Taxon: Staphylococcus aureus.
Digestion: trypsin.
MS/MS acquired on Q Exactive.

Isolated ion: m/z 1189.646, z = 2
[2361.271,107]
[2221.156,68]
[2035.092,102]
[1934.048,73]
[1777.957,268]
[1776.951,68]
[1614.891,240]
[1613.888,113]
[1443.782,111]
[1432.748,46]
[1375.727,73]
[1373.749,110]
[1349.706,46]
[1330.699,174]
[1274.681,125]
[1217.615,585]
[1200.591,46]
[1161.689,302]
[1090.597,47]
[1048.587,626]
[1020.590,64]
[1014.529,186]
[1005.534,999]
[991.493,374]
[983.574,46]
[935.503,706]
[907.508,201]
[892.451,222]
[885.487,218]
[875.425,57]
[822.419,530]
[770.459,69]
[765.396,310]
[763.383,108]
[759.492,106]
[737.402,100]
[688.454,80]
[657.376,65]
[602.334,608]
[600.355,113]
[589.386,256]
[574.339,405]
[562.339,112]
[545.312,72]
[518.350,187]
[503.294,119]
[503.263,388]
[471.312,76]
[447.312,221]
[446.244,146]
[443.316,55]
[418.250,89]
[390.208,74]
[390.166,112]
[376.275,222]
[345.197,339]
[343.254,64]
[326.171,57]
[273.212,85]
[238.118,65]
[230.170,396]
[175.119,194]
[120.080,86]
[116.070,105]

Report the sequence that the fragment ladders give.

The 2+ precursor ion, m/z 1189.646, has neutral mass 2377.277 Da.

y series, C-terminal end first, starting from the mass of water plus a proton (19.018):
y1 175.119: +156.101 = R
y3 390.208: +215.089 = perhaps N + T, or Q + S (order unknown)
y4 503.294: +113.086 = L/I
y? 892.451: +389.157 = an unassigned stretch
y? 1005.534: +113.083 = L/I
y? 1217.615: +212.081 = perhaps D + P (order unknown)
y? 1330.699: +113.084 = L/I
y? 1443.782: +113.083 = L/I
y? 1613.888: +170.106 = perhaps A + V, or G + L/I (order unknown)
y? 1776.951: +163.063 = Y
The last y ion falls 601.33 short of MH+, which corresponds to possibly W + W, after taking off the terminal +229.16

b series from the N-terminal end, starting value H+ (1.007):
b1 345.197: +344.190 = D with the terminal +229.16
b2 446.244: +101.047 = T
b3 503.263: +57.019 = G
b4 602.334: +99.071 = V
b5 765.396: +163.062 = Y
b6 822.419: +57.023 = G
b7 935.503: +113.084 = L/I
b8 1048.587: +113.084 = L/I
b? 1373.749: +325.162 = an unassigned stretch

What the steps support is (tmt)-DTGVYGLLL{212.081}L{389.157}L{215.089}R; they leave the rest open. L stands for leucine or isoleucine, which have the same mass.

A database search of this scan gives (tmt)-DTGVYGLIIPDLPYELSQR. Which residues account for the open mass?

212.081 Da is PD, whose residues add up to 212.080.
389.157 Da is PYE, whose residues add up to 389.159.
215.089 Da is SQ, whose residues add up to 215.091.
Its calculated mass is 2377.273 Da, and the precursor gives 2377.277.

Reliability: confident, 99%
Peaks accounted for: 175.119 = y1, 390.208 = y3, 503.294 = y4, 892.451 = y7, 1005.534 = y8, 1217.615 = y10, 1330.699 = y11, 1443.782 = y12, 1613.888 = y14, 1776.951 = y15, 345.197 = b1, 446.244 = b2, 503.263 = b3, 602.334 = b4, 765.396 = b5, 822.419 = b6, 935.503 = b7, 1048.587 = b8, 1373.749 = b11, 875.425 = y7-NH3, 1200.591 = y10-NH3, 418.250 = a2, 574.339 = a4, 737.402 = a5, 907.508 = a7, 1020.590 = a8, 326.171 = internal IPD, 390.166 = internal PYE, 230.170 = cleaved tag